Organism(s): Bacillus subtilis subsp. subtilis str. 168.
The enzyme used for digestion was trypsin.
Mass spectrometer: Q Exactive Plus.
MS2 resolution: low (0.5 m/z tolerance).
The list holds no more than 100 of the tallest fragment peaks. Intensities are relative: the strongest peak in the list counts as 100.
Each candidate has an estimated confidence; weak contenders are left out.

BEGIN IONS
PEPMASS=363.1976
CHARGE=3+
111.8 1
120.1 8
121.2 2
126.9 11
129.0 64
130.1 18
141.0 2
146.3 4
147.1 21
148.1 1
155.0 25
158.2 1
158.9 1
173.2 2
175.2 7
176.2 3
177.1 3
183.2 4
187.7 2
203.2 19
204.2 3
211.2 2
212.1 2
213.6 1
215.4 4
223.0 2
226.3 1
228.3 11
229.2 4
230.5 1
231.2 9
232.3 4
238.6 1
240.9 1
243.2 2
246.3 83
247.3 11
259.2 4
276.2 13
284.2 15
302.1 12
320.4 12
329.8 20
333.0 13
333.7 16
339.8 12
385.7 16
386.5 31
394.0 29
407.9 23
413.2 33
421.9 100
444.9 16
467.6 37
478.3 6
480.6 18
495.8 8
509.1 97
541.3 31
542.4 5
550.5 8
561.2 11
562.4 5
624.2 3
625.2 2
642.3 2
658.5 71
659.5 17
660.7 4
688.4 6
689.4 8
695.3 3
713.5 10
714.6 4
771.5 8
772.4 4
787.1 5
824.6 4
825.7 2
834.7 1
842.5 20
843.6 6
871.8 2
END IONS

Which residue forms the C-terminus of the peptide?
K, lysine.

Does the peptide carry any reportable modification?
Yes; an acetaldehyde adduct on the N-terminus.

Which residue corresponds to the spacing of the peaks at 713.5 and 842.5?
The residue mass of glutamate (E) is 129.0, which matches the gap of 129.0.

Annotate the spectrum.
421.9: b8^2
246.3: y2
658.5: y6
129.0: y1-18
467.6: y8^2
394.0: y7^2
155.0: b2
147.1: y1
329.8: y6^2
842.5: b8
659.5: y6+i
302.1: b3
561.2: y5
228.3: y2-18
713.5: b7
495.8: y9^2
120.1: imm. F
843.6: b8+i
714.6: b7+i

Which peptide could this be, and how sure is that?
(+26.02)-AGFKPGEEVK [90%]

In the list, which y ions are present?
y1, y2, y5, y6, y7, y8 and y9.

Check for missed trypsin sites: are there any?
No site was missed.